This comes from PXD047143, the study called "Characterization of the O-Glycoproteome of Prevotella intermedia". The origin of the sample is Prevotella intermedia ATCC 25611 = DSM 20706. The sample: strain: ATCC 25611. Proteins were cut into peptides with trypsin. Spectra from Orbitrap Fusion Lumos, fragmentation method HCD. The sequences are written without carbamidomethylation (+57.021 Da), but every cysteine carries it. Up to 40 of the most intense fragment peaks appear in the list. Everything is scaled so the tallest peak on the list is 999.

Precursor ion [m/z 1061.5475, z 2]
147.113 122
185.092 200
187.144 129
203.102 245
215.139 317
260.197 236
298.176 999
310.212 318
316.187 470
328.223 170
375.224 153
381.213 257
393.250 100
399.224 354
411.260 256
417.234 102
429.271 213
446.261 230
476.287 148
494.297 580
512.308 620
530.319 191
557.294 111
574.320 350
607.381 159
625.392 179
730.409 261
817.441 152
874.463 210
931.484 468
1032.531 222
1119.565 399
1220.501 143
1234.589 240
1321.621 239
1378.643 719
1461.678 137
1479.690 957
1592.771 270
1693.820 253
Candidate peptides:
#1 TTILTITGSDSTGGSGVQADIK (99%)
Mods: none
Chemical formula: C88H152N24O36
Calculated mass: 2121.0801 Da
Bond coverage: 19 of 21
Measured neutral mass: 2121.080 Da
Order not fixed by the main ion series: G16-V17
Interpreted peaks:
147.113 y1
185.092 b2-H2O
187.144 int. TI-CO
203.102 b2
215.139 int. TI
260.197 y2
298.176 b3-H2O
310.212 int. TIL-H2O
316.187 b3
328.223 int. TIL
375.224 y3
411.260 b4-H2O
429.271 b4
446.261 y4
512.308 b5-H2O
530.319 b5
557.294 y5-NH3
574.320 y5
625.392 b6-H2O
730.409 y7
817.441 y8
874.463 y9
931.484 y10
1032.531 y11
1119.565 y12
1234.589 y13
1321.621 y14
1378.643 y15
1461.678 y16-H2O
1479.690 y16
1592.771 y17
1693.820 y18